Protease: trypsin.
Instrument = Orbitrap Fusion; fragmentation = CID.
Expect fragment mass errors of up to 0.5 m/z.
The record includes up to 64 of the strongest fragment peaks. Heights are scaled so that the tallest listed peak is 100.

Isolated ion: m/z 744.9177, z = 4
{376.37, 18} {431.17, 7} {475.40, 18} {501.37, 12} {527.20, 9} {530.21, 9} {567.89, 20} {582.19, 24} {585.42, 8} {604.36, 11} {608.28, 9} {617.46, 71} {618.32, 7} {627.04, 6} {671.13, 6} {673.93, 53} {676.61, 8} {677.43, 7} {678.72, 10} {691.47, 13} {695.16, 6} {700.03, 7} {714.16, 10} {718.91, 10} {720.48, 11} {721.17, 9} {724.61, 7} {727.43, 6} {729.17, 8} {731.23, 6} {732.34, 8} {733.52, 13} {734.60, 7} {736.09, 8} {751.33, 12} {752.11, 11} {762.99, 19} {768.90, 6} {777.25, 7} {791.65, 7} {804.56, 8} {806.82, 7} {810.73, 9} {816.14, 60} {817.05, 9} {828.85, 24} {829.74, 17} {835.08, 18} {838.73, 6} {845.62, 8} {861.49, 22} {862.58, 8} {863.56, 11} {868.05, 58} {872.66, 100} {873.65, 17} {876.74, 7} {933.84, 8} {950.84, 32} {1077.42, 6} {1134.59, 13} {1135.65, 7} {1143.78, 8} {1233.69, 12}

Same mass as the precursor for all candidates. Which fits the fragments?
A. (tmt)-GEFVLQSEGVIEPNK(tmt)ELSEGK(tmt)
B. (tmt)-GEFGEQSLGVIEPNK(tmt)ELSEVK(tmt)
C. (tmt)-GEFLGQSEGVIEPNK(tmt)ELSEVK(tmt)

Answer: C, (tmt)-GEFLGQSEGVIEPNK(tmt)ELSEVK(tmt).

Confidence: very high, 99%
Matched peaks: 872.66 (y11²⁺) | 617.46 (b10²⁺) | 816.14 (y10²⁺) | 673.93 (b11²⁺) | 950.84 (y13²⁺) | 582.19 (y11³⁺) | 861.49 (b6) | 475.40 (y2) | 835.08 (b14-H2O²⁺) | 376.37 (y1) | 691.47 (y4) | 1134.59 (b9) | 733.52 (b5) | 1233.69 (b10) | 604.36 (y3) | 863.56 (y11-H2O²⁺) | 862.58 (b6+i) | 804.56 (y5) | 1143.78 (b17²⁺) | 1135.65 (b9+i) | 734.60 (b5+i)